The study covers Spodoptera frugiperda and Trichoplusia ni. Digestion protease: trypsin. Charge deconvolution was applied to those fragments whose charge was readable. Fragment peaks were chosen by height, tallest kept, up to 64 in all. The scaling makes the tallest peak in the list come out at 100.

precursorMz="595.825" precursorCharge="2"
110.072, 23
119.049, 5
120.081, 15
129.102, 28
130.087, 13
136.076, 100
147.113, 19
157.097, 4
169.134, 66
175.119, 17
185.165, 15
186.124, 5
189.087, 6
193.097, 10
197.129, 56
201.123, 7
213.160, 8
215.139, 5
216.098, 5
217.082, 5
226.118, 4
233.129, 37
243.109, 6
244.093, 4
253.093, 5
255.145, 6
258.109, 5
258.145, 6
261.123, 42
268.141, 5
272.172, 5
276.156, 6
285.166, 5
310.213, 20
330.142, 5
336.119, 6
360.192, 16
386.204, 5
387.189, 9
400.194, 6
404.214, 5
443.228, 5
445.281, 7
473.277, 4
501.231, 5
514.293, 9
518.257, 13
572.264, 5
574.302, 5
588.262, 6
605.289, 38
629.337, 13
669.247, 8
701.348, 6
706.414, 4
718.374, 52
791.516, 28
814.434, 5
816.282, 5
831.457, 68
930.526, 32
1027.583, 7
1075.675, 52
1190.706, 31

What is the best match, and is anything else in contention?
YPVILSNQEK
Match probability: 0.99
Alternative assignments: none found

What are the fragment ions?
y1-H2O = 129.10, y1-NH3 = 130.09, imm Y = 136.08, y1 = 147.11, internal PV-CO = 169.13, internal VI-CO = 185.17, internal PV = 197.13, internal LS = 201.12, internal VI = 213.16, a2 = 233.13, internal NQ = 243.11, internal QE = 258.11, y2-H2O = 258.15, b2 = 261.12, y2 = 276.16, internal PVI = 310.21, internal SNQ = 330.14, b3 = 360.19, y3-H2O = 386.20, y3-NH3 = 387.19, y3 = 404.21, internal LSNQ = 443.23, a4 = 445.28, b4 = 473.28, y4-NH3 = 501.23, y9(2+) = 514.29, y4 = 518.26, y5-NH3 = 588.26, y5 = 605.29, y6-NH3 = 701.35, y6 = 718.37, y7-NH3 = 814.43, y7 = 831.46, y8 = 930.53, y9 = 1027.58

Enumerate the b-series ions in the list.
b2, b3 and b4.

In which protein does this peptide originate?
Inositol hexakisphosphate and diphosphoinositol-pentakisphosphate kinase (LOC118266837, A0A9R0E4Z7, Spodoptera frugiperda), residues 302 to 311 (shared; other genes: 2).